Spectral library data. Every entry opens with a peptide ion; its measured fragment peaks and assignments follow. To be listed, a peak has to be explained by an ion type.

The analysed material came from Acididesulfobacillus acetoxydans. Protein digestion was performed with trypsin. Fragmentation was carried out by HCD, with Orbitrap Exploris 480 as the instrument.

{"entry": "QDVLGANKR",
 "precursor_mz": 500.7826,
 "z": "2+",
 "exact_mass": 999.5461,
 "x": [101.072, 175.120, 216.100, 226.084, 227.067, 244.094, 273.162, 303.217, 315.169, 321.189, 325.152, 326.136, 329.706, 343.163, 379.239, 400.235, 417.263, 436.755, 438.238, 439.225, 456.252, 471.267, 488.297, 491.778, 492.273, 496.244, 528.292, 545.318, 641.377, 658.403, 740.444, 757.473, 808.441, 872.499],
 "height": [7, 13, 4, 18, 7, 25, 7, 2, 3, 1, 9, 5, 13, 20, 10, 1, 6, 4, 4, 3, 1, 1, 11, 70, 68, 3, 7, 100, 3, 64, 1, 28, 1, 12],
 "ann": ["a1", "y1", "a2", "b2-H2O", "b2-NH3", "b2", "y5²⁺", "y2", "a3", "y6-NH3²⁺", "b3-H2O", "b3-NH3", "y6²⁺", "b3", "y7²⁺", "y3-NH3", "y3", "y8²⁺", "b4-H2O", "b4-NH3", "b4", "y4-NH3", "y4", "precursor-H2O²⁺", "precursor-NH3²⁺", "b5-NH3", "y5-NH3", "y5", "y6-NH3", "y6", "y7-NH3", "y7", "b8-H2O", "y8"]}
Posterior probability: 0.99